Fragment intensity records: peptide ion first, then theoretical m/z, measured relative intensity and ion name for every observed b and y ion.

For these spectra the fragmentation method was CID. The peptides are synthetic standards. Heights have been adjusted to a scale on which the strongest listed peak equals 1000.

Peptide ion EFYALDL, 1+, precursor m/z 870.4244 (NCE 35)
    741.382:30 y(6)
    739.330:980 b(6)
    624.303:1000 b(5)
    594.313:380 y(5)
    511.219:330 b(4)
    440.182:90 b(3)
    431.250:60 y(4)
    360.213:30 y(3)
    277.118:20 b(2)

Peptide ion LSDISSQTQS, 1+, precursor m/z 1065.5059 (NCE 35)
    960.463:1000 b(9)
    865.390:23 y(8)
    832.405:233 b(8)
    750.363:47 y(7)
    731.357:302 b(7)
    637.279:70 y(6)
    603.298:47 b(6)
    550.247:70 y(5)
    516.266:23 b(5)
    463.215:23 y(4)

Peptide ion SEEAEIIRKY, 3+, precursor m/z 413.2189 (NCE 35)
    575.809:60 y(9)(2+)
    511.287:1000 y(8)(2+)
    446.766:160 y(7)(2+)
    346.726:70 y(5)(2+)
    217.082:130 b(2)

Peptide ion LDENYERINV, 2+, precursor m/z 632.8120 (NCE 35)
    1147.538:30 b(9)
    1036.506:70 y(8)
    1033.495:390 b(8)
    920.411:150 b(7)
    907.463:90 y(7)
    793.420:130 y(6)
    764.310:50 b(6)
    576.270:40 y(9)(2+)
    574.273:1000 b(9)(2+)
    518.757:40 y(8)(2+)
    517.251:150 b(8)(2+)
    501.314:270 y(4)
    472.204:50 b(4)
    460.709:40 b(7)(2+)
    454.235:20 y(7)(2+)
    397.214:70 y(6)(2+)
    358.161:40 b(3)
    345.213:70 y(3)
    315.682:30 y(5)(2+)
    232.129:140 y(2)
    229.118:120 b(2)

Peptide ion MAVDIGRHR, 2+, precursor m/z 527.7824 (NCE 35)
    880.446:360 b(8)
    852.480:50 y(7)
    753.411:40 y(6)
    743.387:130 b(7)
    638.385:90 y(5)
    468.279:10 y(3)
    462.262:50 y(8)(2+)
    440.727:30 b(8)(2+)
    426.744:80 y(7)(2+)
    417.180:110 b(4)
    377.209:70 y(6)(2+)
    372.197:20 b(7)(2+)
    319.696:1000 y(5)(2+)
    312.178:100 y(2)
    302.153:30 b(3)
    263.154:20 y(4)(2+)
    203.085:60 b(2)
    175.119:280 y(1)

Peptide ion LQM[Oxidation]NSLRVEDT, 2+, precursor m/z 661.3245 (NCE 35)
    1087.556:100 b(9)
    1080.499:250 y(9)
    958.514:180 b(8)
    933.464:100 y(8)
    859.445:160 b(7)
    819.421:50 y(7)
    732.389:70 y(6)
    703.344:40 b(6)
    619.305:170 y(5)
    604.782:100 y(10)(2+)
    601.795:1000 b(10)(2+)
    590.260:40 b(5)
    544.282:530 b(9)(2+)
    540.753:50 y(9)(2+)
    503.228:30 b(4)
    479.761:90 b(8)(2+)
    463.203:50 y(4)
    430.226:50 b(7)(2+)
    389.185:30 b(3)
    364.135:30 y(3)
    242.150:100 b(2)
    235.092:40 y(2)

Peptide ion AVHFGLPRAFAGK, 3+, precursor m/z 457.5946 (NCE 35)
    746.431:29 y(7)
    612.835:206 b(12)(2+)
    600.835:1000 y(11)(2+)
    584.325:59 b(11)(2+)
    532.306:471 y(10)(2+)
    373.719:88 y(7)(2+)
    308.172:176 b(3)
    171.113:29 b(2)

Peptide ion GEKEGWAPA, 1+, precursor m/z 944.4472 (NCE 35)
    855.400:50 b(8)
    758.383:1000 y(7)
    687.310:200 b(6)
    630.288:20 y(6)
    501.246:50 y(5)
    444.224:60 y(4)

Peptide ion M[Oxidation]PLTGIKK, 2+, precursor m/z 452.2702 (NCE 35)
    757.428:720 b(7)
    756.498:600 y(7)
    659.445:920 y(6)
    629.333:600 b(6)
    546.361:1000 y(5)
    516.249:120 b(5)
    459.227:120 b(4)
    445.313:800 y(4)
    388.292:120 y(3)
    379.217:280 b(7)(2+)
    358.180:600 b(3)
    330.226:120 y(6)(2+)
    275.208:200 y(2)
    245.095:480 b(2)
    147.113:520 y(1)

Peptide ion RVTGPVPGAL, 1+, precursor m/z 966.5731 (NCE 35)
    835.478:1000 b(9)
    810.472:90 y(9)
    764.441:410 b(8)
    711.404:110 y(8)
    707.420:60 b(7)
    610.367:730 b(6)
    553.334:50 y(6)
    511.299:110 b(5)
    456.282:10 y(5)
    414.246:130 b(4)
    357.224:780 b(3)

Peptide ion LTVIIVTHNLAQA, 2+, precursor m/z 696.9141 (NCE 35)
    1175.715:380 b(11)
    1104.678:330 b(10)
    1079.621:10 y(10)
    991.594:50 b(9)
    966.537:20 y(9)
    877.551:30 b(8)
    853.453:40 y(8)
    754.384:30 y(7)
    740.492:10 b(7)
    652.390:1000 b(12)(2+)
    640.372:10 y(12)(2+)
    639.444:30 b(6)
    589.848:20 y(11)(2+)
    588.361:440 b(11)(2+)
    552.842:140 b(10)(2+)
    540.376:30 b(5)
    516.278:10 y(5)
    496.300:30 b(9)(2+)
    427.292:30 b(4)
    289.151:70 y(3)
    218.114:40 y(2)

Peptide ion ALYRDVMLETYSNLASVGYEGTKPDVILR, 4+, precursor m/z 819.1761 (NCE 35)
    1355.666:20 b(11)
    1281.631:10 b(23)(2+)
    1217.583:20 b(22)(2+)
    1192.603:60 b(10)
    1156.592:70 y(21)(2+)
    1138.549:30 b(20)(2+)
    1127.642:20 y(10)
    1091.555:140 b(9)
    1074.027:10 b(19)(2+)
    1068.220:20 y(28)(3+)
    1041.547:220 y(19)(2+)
    1033.862:70 b(28)(3+)
    1030.525:60 y(27)(3+)
    998.599:40 y(9)
    996.167:20 b(27)(3+)
    992.496:60 b(18)(2+)
    976.171:20 y(26)(3+)
    963.985:90 b(17)(2+)
    962.513:160 b(8)
    960.015:690 y(18)(2+)
    958.472:30 b(26)(3+)
    941.578:20 y(8)
    925.450:20 b(25)(3+)
    924.137:20 y(25)(3+)
    916.499:330 y(17)(2+)
    914.451:60 b(16)(2+)
    887.107:20 b(24)(3+)
    870.935:110 b(15)(2+)
    859.478:230 y(16)(2+)
    854.756:30 b(23)(3+)
    852.772:30 y(23)(3+)
    849.429:110 b(7)
    840.530:40 y(7)
    835.416:310 b(14)(2+)
    809.092:30 y(22)(3+)
    802.936:1000 y(15)(2+)
    778.874:50 b(13)(2+)
    771.397:70 y(21)(3+)
    767.417:570 y(14)(2+)
    728.383:80 y(20)(3+)
    723.901:110 y(13)(2+)
    721.853:60 b(12)(2+)
    718.388:60 b(6)
    712.435:110 y(6)
    694.700:40 y(19)(3+)
    678.337:40 b(11)(2+)
    674.367:450 y(12)(2+)
    645.856:70 y(11)(2+)
    640.346:10 y(18)(3+)
    619.320:20 b(5)
    615.382:20 y(5)
    611.335:20 y(17)(3+)
    596.805:70 b(10)(2+)
    573.321:20 y(16)(3+)
    546.281:70 b(9)(2+)
    535.626:20 y(15)(3+)
    504.293:20 b(4)
    500.355:30 y(4)
    499.803:20 y(9)(2+)
    481.760:20 b(8)(2+)
    356.721:10 y(6)(2+)